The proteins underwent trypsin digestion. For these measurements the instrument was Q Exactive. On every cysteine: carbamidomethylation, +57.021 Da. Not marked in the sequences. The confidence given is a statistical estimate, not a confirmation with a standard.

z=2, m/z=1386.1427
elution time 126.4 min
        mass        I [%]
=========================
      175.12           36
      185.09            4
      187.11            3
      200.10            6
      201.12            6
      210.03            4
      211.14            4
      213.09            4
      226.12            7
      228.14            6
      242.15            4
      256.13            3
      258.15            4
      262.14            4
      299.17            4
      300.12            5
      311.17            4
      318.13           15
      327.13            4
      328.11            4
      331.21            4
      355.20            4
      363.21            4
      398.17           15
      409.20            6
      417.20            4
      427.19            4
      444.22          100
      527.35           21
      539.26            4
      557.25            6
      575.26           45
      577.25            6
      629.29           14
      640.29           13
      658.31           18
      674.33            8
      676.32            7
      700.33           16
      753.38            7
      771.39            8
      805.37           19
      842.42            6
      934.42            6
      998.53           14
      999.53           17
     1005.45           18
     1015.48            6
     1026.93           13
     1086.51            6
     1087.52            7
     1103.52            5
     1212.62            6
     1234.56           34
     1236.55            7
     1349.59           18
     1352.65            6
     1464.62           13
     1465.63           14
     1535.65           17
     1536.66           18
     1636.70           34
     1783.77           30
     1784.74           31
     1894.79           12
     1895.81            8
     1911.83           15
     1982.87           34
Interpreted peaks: no ion series assigned
Peptide: no reliable match